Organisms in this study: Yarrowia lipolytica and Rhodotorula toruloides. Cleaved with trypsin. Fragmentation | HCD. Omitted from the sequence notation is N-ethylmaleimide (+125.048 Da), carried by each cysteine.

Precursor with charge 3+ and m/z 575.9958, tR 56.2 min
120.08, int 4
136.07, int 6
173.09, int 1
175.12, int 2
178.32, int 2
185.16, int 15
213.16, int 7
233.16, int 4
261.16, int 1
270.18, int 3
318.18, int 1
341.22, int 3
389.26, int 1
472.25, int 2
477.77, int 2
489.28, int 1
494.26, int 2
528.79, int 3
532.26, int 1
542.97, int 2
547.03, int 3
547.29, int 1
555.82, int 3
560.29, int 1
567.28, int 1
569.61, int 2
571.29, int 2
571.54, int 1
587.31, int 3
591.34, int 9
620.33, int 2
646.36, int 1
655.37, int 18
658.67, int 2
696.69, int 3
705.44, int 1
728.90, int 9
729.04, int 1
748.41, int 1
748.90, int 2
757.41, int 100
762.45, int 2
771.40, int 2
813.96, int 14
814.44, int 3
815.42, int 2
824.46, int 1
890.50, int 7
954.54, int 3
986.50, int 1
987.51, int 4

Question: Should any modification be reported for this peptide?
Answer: None.

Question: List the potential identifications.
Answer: VLGFQARPPGTLVTNR - 99%

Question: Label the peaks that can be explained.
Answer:
- imm F, 120.08
- y1, 175.12
- a2, 185.16
- b2, 213.16
- b3, 270.18
- int. LGF, 318.18
- y4-NH3, 472.25
- y9^2, 477.77
- y4, 489.28
- y15^3, 542.97
- y10^2, 555.82
- y11^2, 591.34
- y12-H2O^2, 646.36
- y12^2, 655.37
- y13^2, 728.90
- y14-H2O^2, 748.41
- y14-NH3^2, 748.90
- y14^2, 757.41
- y15^2, 813.96
- y9, 954.54